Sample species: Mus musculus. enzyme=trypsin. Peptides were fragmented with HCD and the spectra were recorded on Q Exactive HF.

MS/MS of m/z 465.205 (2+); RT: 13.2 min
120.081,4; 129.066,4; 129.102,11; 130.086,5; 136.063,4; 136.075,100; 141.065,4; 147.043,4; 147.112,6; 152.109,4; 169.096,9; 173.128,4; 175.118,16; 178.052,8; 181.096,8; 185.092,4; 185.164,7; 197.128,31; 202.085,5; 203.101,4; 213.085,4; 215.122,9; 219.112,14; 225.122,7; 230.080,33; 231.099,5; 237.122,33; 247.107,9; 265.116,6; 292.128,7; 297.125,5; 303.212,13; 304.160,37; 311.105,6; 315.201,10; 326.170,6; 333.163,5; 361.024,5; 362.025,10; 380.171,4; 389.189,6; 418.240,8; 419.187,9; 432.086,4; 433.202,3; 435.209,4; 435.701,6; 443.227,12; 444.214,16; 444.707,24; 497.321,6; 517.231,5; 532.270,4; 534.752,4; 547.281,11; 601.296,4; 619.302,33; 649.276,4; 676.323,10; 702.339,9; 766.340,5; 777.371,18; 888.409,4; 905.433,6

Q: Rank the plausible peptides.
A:
  YM(ox)SLDER (confident)

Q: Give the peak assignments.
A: 136.075 = imm. Y, 175.118 = y1, 247.107 = b2-CH4SO, 304.160 = y2, 311.105 = b2, 419.187 = y3, 433.202 = parent-CH4SO 2+, 532.270 = y4, 601.296 = y5-H2O, 619.302 = y5, 702.339 = y6-CH4SO, 766.340 = y6

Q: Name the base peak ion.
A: m/z 136.075 = imm. Y; the immonium ion of tyrosine.